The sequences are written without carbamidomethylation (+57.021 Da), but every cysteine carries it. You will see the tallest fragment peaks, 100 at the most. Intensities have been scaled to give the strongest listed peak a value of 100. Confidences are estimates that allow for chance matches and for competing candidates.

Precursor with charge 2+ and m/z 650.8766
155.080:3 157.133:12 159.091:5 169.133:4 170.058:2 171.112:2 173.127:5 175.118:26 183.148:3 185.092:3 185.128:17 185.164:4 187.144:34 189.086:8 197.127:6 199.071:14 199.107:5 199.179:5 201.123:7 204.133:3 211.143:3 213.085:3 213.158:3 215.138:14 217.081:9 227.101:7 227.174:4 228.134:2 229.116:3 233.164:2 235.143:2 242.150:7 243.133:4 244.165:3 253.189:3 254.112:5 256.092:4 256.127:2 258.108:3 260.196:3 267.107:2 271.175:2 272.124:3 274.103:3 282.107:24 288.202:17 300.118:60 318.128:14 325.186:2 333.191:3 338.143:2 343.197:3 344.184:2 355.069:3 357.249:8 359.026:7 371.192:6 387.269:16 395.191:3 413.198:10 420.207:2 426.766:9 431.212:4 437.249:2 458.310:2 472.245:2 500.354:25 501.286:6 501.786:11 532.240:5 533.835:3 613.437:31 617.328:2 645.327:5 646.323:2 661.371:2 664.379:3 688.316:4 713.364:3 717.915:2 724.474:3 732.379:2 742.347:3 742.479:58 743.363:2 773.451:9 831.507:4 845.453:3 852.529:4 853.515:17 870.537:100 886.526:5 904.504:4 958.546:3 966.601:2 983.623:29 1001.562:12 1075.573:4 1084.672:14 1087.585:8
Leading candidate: DTTLQEILVIR
ID confidence: confident, 99%
Modified residues: none; Molecular formula: C57H101N15O19; Monoisotopic mass: 1299.7398 Da; Intensity explained: 67%; Bonds covered: 9 of 10; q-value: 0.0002; Residues whose order the peaks leave open: D1-T2
Fragment ions: y1 = 175.118, internal LV-28 = 185.164, internal TL-28 = 187.144, a2 = 189.086, internal TL-18 = 197.127, b2-18 = 199.071, internal IL-28 = 199.179, internal LV = 213.158, internal TL = 215.138, b2 = 217.081, internal IL = 227.174, internal LQ = 242.150, internal EI = 243.133, internal QE = 258.108, y2-17 = 271.175, y2 = 288.202, b3-18 = 300.118, b3 = 318.128, internal TLQ-18 = 325.186, internal TLQ = 343.197, internal LQE = 371.192, y3 = 387.269, b4-18 = 413.198, y7-18^2 = 426.766, b4 = 431.212, y4 = 500.354, y9-18^2 = 533.835, y5 = 613.437, b6 = 688.316, y6-18 = 724.474, y6 = 742.479, y7-18 = 852.529, y7-17 = 853.515, y7 = 870.537, y8-17 = 966.601, y8 = 983.623, y9 = 1084.672

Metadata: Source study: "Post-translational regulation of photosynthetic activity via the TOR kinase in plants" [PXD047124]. Taxon: Nicotiana benthamiana. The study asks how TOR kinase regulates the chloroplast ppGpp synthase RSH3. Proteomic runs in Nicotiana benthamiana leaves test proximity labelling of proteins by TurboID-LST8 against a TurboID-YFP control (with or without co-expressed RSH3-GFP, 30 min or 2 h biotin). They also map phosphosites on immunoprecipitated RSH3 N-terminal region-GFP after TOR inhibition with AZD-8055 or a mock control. Recorded for this sample: material: leaf; treatment: biotin labelling; time: 30 min; extract: streptavidin enrichment of biotinylated proteins. The protein sample was treated with trypsin for digestion. Spectra were acquired by HCD fragmentation; the instrument was Q Exactive.